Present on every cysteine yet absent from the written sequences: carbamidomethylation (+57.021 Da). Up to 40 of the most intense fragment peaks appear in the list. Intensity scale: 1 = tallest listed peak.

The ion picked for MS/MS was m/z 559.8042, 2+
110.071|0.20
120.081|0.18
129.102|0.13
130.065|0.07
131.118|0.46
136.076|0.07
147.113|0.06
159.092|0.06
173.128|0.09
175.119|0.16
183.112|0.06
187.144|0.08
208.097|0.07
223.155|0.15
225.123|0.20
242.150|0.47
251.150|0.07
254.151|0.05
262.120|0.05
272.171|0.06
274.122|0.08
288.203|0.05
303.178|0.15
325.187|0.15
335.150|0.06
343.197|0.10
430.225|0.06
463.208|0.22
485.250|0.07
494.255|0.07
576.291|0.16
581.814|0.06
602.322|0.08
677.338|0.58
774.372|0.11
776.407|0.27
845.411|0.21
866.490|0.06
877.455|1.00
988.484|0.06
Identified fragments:
y1 175.119
b2-NH3 225.123
b2 242.150
b3-H2O 325.187
y2 335.150
b3 343.197
y7-H2O++ 430.225
y3 463.208
y8-H2O++ 494.255
y4 576.291
y5 677.338
y6 776.407
y7 877.455
y8-NH3 988.484
Suggested sequence: LQTVTIQCR - confident
Chemical formula: C46H83N15O15S
Theoretical neutral mass: 1117.5914 Da
Share of listed intensity explained: 56%
Backbone bonds with an ion: 7 of 8
Protein's organism: Toxoplasma gondii

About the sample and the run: Sample from Toxoplasma gondii RH. Experimental condition: strain: RH Δku80 TATi; material: tachyzoites; treatment: biotin; dose: 150 µM; time: 24 h; medium: ED1 medium in human foreskin fibroblasts; extract: streptavidin pulldown. Protease used: trypsin. The measurements were made on Q Exactive.